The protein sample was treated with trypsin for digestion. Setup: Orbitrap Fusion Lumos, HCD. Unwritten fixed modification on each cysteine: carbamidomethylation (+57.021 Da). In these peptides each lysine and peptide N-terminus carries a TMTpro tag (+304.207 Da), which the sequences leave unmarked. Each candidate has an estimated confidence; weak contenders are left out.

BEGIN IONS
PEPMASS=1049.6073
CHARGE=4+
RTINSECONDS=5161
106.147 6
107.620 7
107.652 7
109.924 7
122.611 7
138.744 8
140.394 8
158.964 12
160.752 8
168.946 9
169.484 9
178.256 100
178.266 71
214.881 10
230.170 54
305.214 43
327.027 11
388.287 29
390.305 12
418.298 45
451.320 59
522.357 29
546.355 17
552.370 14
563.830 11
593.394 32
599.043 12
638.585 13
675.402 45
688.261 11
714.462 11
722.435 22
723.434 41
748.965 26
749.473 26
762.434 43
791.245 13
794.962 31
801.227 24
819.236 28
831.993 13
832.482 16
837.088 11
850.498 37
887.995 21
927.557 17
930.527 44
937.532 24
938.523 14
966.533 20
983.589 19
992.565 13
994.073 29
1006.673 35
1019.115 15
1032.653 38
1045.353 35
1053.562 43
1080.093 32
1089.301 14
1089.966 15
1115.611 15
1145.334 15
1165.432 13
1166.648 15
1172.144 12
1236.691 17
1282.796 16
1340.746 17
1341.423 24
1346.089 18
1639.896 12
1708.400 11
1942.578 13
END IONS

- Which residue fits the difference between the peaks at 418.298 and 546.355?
  A gap of 128.057 fits glutamine (Q), residue mass 128.059.

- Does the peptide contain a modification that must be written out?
  None.

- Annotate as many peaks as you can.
  305.214  tag ion
390.305  a1
418.298  b1
451.320  y1
522.357  y2
546.355  b2
593.394  y3
675.402  b3
722.435  y4
748.965  y8(2+)
749.473  y8(2+) isotope
762.434  b4
794.962  b9(2+)
832.482  y5-H2O
850.498  y5
887.995  b11(2+)
930.527  b6
937.532  b12(2+)
983.589  y12(2+)
994.073  b13(2+)
1019.115  y13(2+)
1045.353  parent-NH3(4+)
1080.093  b15(2+)
1089.301  y22(3+)
1115.611  b16(2+)
1145.334  y24(3+)
1172.144  b17(2+)
1282.796  y6

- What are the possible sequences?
  LQESPAPEKGEVLGDALQLDTLKQEAAK
ID confidence: 0.99

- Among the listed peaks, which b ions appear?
  b1, b2, b3, b4, b6, b9, b11, b12, b13, b15, b16 and b17.

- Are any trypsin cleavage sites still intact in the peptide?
  2 (after K9 and K23).